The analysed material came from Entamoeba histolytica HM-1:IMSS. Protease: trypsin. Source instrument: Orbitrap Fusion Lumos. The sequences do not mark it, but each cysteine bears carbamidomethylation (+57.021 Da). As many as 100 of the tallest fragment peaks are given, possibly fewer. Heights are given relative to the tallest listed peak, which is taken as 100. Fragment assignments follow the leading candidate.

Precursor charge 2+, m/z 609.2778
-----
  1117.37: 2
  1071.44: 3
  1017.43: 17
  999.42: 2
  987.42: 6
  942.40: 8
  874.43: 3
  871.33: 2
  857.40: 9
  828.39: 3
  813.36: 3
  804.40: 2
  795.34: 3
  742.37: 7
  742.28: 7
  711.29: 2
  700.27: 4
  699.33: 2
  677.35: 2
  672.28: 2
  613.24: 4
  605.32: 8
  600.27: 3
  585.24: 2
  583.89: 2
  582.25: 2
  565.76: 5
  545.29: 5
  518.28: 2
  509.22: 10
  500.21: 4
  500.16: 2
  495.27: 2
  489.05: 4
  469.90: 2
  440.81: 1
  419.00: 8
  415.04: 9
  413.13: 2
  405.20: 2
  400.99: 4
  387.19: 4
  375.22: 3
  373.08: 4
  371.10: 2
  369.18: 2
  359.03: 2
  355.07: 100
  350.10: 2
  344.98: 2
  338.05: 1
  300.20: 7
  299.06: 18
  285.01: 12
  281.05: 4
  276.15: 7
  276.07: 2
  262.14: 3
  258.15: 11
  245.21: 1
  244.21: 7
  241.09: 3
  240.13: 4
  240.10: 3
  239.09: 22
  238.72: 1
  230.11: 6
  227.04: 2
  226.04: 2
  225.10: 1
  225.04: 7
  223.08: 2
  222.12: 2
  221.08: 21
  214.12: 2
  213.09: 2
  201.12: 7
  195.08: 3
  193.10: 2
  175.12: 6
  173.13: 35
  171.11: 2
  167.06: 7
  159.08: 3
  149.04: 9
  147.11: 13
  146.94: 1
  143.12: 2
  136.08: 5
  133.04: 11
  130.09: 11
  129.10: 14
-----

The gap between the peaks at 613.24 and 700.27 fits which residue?
The residue mass of serine (S) is 87.03, which matches the gap of 87.03.

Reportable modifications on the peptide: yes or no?
Modifications to report: none.

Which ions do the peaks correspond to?
a2+ (173.13), y8+ (1017.43), y1-H2O+ (129.10), y1+ (147.11), y1-NH3+ (130.09), y2-H2O+ (258.15), C(cam) immonium (133.04), y8++ (509.22), y7+ (857.40), b8+ (942.40), y5+ (605.32), b2+ (201.12), y6+ (742.37), y2+ (276.15), y9++ (565.76), b5+ (613.24), b6+ (700.27), y3-H2O+ (387.19), y8-H2O++ (500.21), parent-H2O++ (600.27), b9+ (1071.44), b7-H2O+ (795.34), b7+ (813.36), y4+ (518.28), a5+ (585.24), y8-H2O+ (999.42), y3+ (405.20), a6+ (672.28), CDH internal (413.13)

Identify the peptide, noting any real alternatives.
1. SLCDHSLEEK | 99%

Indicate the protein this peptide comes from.
Alpha-1,4 glucan phosphorylase (EHI_096830, C4LWJ2), residues 556 to 565.

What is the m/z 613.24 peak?
m/z: 613.24 | Ion: b5+ | Description: the first 5 residues (SLCDH), charge 1+